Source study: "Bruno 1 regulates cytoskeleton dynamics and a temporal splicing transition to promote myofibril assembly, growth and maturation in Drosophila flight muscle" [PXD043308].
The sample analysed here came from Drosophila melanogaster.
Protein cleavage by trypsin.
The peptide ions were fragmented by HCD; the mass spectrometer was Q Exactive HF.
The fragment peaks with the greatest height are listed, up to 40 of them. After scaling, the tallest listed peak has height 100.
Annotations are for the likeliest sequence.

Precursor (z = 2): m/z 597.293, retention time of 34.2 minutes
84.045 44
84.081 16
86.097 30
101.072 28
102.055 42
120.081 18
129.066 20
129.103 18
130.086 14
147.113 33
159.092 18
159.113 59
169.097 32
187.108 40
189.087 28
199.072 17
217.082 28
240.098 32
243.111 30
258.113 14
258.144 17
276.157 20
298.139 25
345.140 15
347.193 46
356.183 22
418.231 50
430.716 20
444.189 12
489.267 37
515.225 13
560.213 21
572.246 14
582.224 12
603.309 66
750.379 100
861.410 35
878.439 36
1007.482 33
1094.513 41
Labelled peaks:
* 147.11 = y1 +K
* 276.16 = y2 +E
* 347.19 = y3 +A
* 418.23 = y4 +A
* 489.27 = y5 +A
* 603.31 = y6 +N
* 750.38 = y7 +F
* 878.44 = y8 +Q
* 1007.48 = y9 +E
* 1094.51 = y10 +S
* 187.11 = b2 +VS
* 129.10 = y1-18
* 130.09 = y1-17
* 258.14 = y2-18
* 861.41 = y8-17
* 430.72 = y8-18^2+
* 169.10 = b2-18
* 298.14 = b3-18
* 159.11 = a2
* 189.09 = internal SE-28
* 199.07 = internal SE-18
* 217.08 = internal SE
* 345.14 = internal SEQ
* 84.05 = immonium E-18
* 84.08 = immonium K-17
* 101.07 = immonium Q
* 102.06 = immonium E
* 120.08 = immonium F
Candidate peptides:
  VSEQFNAAAEK, probability 0.99
Modified residues: none | Formula: C51H80N14O19 | Calculated mass: 1192.5724 Da | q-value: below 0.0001 | Taxon: Drosophila melanogaster